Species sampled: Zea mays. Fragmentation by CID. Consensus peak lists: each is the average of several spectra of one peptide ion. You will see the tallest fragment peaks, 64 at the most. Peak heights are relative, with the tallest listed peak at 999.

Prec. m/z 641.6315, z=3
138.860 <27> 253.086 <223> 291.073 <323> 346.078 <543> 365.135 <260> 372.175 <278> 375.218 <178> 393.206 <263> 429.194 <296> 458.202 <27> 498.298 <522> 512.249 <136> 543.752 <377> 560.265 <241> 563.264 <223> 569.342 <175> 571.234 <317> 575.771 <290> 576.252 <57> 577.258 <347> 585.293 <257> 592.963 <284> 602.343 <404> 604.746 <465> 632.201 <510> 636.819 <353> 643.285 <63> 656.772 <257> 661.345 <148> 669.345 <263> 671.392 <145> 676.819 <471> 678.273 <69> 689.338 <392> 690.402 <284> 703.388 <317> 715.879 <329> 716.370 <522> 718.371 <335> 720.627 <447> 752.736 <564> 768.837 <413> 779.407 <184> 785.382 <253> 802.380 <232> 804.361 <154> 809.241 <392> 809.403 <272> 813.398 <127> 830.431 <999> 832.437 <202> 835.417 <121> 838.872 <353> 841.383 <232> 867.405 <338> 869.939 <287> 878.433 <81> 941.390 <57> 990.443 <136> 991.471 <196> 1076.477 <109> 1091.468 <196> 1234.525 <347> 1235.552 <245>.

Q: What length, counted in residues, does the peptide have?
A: Residue count: 16.

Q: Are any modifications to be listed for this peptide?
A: Yes, report carbamidomethylation on C9.

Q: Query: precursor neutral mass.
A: First m/z − 1.00728, then × 3: 1921.873 Da.

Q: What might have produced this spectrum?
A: EIEGFIDEC(+57.02)NNNLDLK - near certain

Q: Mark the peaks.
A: 372.175 [b3], 375.218 [y3], 429.194 [b4], 560.265 [y9²⁺], 576.252 [b5], 585.293 [y5-NH3], 602.343 [y5], 661.345 [a6], 689.338 [b6], 716.370 [y6], 804.361 [b7], 813.398 [y7-NH3], 830.431 [y7], 990.443 [y8], 1234.525 [y10]